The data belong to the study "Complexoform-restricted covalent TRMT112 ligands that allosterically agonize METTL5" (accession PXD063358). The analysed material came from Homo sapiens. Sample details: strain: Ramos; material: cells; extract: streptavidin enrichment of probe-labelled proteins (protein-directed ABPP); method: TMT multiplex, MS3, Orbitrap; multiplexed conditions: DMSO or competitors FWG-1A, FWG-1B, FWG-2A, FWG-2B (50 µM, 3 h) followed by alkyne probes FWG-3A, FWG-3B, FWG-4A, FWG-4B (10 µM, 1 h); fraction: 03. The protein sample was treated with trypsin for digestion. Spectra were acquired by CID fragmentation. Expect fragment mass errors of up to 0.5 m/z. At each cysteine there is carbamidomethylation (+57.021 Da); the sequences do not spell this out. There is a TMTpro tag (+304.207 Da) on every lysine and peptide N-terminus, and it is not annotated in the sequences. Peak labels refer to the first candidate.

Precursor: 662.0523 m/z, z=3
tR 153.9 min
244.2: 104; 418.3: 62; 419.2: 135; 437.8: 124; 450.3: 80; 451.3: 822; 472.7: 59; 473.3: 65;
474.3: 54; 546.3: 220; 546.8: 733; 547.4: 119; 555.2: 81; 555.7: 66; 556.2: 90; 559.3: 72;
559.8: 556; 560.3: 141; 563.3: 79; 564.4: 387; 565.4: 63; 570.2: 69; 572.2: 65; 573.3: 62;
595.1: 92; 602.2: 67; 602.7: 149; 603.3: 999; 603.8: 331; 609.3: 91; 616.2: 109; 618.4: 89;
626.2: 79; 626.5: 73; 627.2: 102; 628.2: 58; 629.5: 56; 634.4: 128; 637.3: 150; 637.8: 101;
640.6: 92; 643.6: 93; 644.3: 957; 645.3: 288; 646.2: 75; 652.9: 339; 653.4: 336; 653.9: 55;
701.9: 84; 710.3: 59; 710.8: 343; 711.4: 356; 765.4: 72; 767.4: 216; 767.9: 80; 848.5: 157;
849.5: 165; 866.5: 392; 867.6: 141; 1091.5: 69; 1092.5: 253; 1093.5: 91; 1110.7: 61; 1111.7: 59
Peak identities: 451.3 -> y1 +K, 564.4 -> y2 +I, 711.4 -> y3 +M[Oxidation], 437.8 -> y4++ +Y, 559.8 -> y6++ +PF, 418.3 -> b1 +I, 618.4 -> b3 +VT, 765.4 -> b4 +F, 866.5 -> b5 +T, 1110.7 -> b7 +PF, 556.2 -> b7++, 637.3 -> b8++ +Y, 710.8 -> b9++ +M[Oxidation], 767.4 -> b10++ +I, 546.3 -> y2-H2O, 848.5 -> b5-H2O, 473.3 -> b6-H2O++, 1092.5 -> b7-H2O, 546.8 -> b7-H2O++, 701.9 -> b9-H2O++, 565.4 -> y2 13C, 867.6 -> b5 13C, 1093.5 -> b7-H2O 13C
Hits:
#1 IVTFTPFYM[Oxidation]IK - secure
Modified residues: oxidation on M9 | Molecular formula: C84[13C]14H152N14[15N]4O22S | Precursor error: -2.5 ppm | Intensity explained: 47% | Backbone bonds with an ion: 8 of 10 | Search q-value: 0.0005 | Precursor neutral mass: 1983.135 Da | Order not shown by the fragments: V2-T3, P6-F7